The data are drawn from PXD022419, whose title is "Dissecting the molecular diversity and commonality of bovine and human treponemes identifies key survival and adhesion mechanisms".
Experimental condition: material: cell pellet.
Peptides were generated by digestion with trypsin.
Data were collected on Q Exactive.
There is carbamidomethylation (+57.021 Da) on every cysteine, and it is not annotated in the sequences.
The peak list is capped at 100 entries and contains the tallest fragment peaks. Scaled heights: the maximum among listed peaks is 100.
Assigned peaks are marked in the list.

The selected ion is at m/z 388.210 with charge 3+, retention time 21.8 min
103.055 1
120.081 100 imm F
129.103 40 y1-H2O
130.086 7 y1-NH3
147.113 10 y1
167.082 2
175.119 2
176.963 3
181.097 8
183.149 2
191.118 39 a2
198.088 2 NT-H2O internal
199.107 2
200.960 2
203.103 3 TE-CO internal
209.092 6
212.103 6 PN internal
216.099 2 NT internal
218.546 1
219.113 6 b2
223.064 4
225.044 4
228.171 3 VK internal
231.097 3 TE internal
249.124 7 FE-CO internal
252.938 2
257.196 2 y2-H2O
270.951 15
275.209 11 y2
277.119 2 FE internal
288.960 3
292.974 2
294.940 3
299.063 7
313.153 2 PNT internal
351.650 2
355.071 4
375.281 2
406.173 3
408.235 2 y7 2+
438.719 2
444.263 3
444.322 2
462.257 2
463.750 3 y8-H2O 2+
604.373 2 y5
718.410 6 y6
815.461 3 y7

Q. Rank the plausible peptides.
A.
1. AFEPNTEVKK	99%

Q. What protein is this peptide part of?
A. Leucine-rich repeat domain-containing protein (HMPREF9195_01438, A0AA87NLN1, Treponema medium), residues 188 to 197.

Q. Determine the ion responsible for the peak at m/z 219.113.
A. Ion: b2. m/z: 219.113. Corresponds to the first 2 residues (AF), charge 1+.